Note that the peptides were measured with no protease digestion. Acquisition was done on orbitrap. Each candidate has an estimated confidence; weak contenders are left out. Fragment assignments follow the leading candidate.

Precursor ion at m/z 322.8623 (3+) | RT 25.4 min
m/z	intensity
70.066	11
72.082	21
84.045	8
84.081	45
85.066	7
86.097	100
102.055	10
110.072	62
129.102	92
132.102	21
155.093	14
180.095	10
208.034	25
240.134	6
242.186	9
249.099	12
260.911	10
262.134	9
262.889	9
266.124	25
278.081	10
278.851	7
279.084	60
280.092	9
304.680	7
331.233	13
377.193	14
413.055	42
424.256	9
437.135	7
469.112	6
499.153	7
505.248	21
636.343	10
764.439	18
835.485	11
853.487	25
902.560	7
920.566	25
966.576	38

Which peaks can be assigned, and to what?
imm(E-H2O) at 84.045, imm(K-NH3) at 84.081, imm(L/I) at 86.097, imm(E) at 102.055, imm(H) at 110.072, y1+ at 132.102, b2-NH3+ at 249.099, b4++ at 262.134, b2+ at 266.124, y3+ at 331.233, b3-NH3+ at 377.193, b4-H2O+ at 505.248, b5+ at 636.343, b6+ at 764.439, p+ at 966.576

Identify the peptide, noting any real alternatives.
HQKEIKAL [0.99]

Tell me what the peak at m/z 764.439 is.
Ion b6+ is the peak at m/z 764.439: the first 6 residues (HQKEIK), charge 1+.

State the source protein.
CAP-Gly domain-containing linker protein 1 (CLIP1, P30622), residues 584 to 591.

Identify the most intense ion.
m/z: 86.097 | Ion: imm(L/I) | Description: the immonium ion of leucine or isoleucine

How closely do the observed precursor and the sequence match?
Referenced to the computed m/z of 322.8625, the error is -0.8 ppm.